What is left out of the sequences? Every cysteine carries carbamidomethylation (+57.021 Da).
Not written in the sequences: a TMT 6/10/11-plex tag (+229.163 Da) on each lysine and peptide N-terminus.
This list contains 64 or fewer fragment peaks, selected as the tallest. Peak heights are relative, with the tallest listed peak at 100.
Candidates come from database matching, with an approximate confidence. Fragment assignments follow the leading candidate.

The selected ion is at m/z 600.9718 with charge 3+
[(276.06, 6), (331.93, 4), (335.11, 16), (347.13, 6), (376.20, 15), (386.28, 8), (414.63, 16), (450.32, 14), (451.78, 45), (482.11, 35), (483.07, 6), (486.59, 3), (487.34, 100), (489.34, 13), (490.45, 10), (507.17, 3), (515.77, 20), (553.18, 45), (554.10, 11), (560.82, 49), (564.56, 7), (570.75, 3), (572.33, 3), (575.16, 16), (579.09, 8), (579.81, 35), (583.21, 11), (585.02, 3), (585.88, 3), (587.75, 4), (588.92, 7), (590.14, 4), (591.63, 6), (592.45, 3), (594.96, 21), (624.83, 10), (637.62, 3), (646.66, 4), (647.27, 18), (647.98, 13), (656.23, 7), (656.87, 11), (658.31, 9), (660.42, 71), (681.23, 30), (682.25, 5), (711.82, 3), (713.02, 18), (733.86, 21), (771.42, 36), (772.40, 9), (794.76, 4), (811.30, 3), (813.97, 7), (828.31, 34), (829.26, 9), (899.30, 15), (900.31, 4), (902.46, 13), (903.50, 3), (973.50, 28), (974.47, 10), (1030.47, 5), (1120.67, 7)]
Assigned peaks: {"y2+": 335.11, "y6++": 414.63, "y7++": 450.32, "b6++": 451.78, "y3+": 482.11, "y3+ isotope": 483.07, "b7++": 487.34, "y8++": 515.77, "y4+": 553.18, "y4+ isotope": 554.10, "b8++": 560.82, "y9++": 572.33, "parent-H2O+++": 594.96, "b9++": 624.83, "b4+": 658.31, "b10++": 660.42, "y5+": 681.23, "y5+ isotope": 682.25, "b11++": 733.86, "b5+": 771.42, "b5+ isotope": 772.40, "y6-NH3+": 811.30, "b12++": 813.97, "y6+": 828.31, "y6+ isotope": 829.26, "y7+": 899.30, "y7+ isotope": 900.31, "b6+": 902.46, "b6+ isotope": 903.50, "b7+": 973.50, "b7+ isotope": 974.47, "y8+": 1030.47, "b8+": 1120.67}
Candidates, best first:
#1 ITDVIMAFQAM(ox)CR (prob. 99%)
Chemical formula: C74[13C]4H130N19[15N]O22S3 | Precursor mass error: +0.0 ppm | Intensity explained: 73% | Backbone bonds with an ion: 9 of 12 | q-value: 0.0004 | Taxon: Homo sapiens | Order not fixed by the main ion series: I1-V4

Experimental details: Sample origin: Homo sapiens. Proteolysis: trypsin. The measurements used Orbitrap Fusion as the mass spectrometer and CID for fragmentation. Fragment tolerance: 0.5 m/z.